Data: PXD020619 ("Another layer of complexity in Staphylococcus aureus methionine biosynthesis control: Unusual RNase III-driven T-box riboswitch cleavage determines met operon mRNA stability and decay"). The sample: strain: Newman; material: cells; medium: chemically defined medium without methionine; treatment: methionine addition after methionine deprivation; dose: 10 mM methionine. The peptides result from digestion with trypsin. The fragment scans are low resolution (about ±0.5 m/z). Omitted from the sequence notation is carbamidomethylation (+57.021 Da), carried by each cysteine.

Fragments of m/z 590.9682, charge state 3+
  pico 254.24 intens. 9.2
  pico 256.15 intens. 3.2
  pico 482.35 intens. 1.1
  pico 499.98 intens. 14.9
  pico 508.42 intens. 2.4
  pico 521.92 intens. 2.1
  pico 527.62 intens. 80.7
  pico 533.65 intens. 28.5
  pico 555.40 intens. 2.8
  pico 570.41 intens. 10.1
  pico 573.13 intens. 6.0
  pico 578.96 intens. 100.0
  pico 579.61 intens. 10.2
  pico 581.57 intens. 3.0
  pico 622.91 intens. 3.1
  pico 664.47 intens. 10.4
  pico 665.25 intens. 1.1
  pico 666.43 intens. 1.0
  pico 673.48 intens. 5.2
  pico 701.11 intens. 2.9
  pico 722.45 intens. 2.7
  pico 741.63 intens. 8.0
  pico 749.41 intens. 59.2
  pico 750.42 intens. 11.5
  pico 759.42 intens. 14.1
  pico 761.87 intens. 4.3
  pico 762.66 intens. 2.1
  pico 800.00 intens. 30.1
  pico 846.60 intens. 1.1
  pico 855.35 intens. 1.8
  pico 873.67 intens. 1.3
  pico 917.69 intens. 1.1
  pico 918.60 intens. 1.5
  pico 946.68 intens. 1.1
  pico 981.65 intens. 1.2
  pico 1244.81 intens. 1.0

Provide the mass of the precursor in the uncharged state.
Subtract 1.00728 from the m/z and multiply the result by 3: 1769.883 Da.

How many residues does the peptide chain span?
Its length is 15 residues.

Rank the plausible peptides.
ATTPYQQYQHIADVK[+8.0142]
Match confidence: secure, 99%

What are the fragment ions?
254.24 y2; 256.15 b3-H2O; 499.98 y12+++; 527.62 y13-H2O+++; 533.65 y13+++; 555.40 y9++; 673.48 y6-NH3; 701.11 y11++; 749.41 y12++; 759.42 b13++; 800.00 y13++; 981.65 y8

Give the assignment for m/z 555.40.
What appears at m/z 555.40 is y9++, namely the last 9 residues (QYQHIADVK), charge 2+.

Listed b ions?
b13.

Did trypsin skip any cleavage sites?
None present.